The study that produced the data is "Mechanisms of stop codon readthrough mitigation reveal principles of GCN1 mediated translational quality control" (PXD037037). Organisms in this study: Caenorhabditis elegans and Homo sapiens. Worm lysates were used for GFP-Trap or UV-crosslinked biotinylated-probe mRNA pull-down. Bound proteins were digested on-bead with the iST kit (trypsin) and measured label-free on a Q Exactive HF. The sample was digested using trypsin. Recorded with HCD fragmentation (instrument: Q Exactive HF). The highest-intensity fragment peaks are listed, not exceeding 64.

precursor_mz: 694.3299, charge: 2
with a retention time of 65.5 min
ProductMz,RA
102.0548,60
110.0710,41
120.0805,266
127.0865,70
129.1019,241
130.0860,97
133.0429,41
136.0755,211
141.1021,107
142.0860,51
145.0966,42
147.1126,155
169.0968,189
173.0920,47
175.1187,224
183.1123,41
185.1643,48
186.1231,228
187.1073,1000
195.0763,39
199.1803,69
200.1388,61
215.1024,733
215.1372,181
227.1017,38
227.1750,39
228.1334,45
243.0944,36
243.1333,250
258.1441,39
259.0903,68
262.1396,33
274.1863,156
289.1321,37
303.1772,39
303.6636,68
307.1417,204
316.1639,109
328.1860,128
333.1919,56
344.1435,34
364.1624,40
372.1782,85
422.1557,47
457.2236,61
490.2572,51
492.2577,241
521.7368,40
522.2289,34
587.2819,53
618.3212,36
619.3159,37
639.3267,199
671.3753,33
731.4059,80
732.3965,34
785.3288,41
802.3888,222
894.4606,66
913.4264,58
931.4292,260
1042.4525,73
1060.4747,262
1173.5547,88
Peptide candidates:
1. DVIEEYFK[Carbamidomethyl]C[Carbamidomethyl]K - high, 90%
Mods: carbamidomethylation on K8 and carbamidomethylation on C9
Formula: C62H94N14O20S
Monoisotopic mass: 1386.6490 Da
Precursor mass error: -2.7 ppm
Explained intensity: 70%
Bond coverage: 8 of 9
Species: Homo sapiens
Observed mass: 1386.645 Da
Peak labels: 147.1126 y1; 307.1417 y2; 492.2577 y3; 639.3267 y4; 802.3888 y5; 931.4292 y6; 1060.4747 y7; 1173.5547 y8; 587.2819 y8(2+); 215.1024 b2; 328.1860 b3; 457.2236 b4; 129.1019 y1-H2O; 130.0860 y1-NH3; 289.1321 y2-H2O; 913.4264 y6-H2O; 1042.4525 y7-H2O; 521.7368 y7-H2O(2+); 522.2289 y7-NH3(2+); 187.1073 a2; 215.1372 int IE-CO; 243.1333 int IE; 259.0903 int EE; 333.1919 int FK[Carbamidomethyl]; 372.1782 int IEE; 422.1557 int EEY; 102.0548 imm E; 120.0805 imm F; 133.0429 imm C(cam); 136.0755 imm Y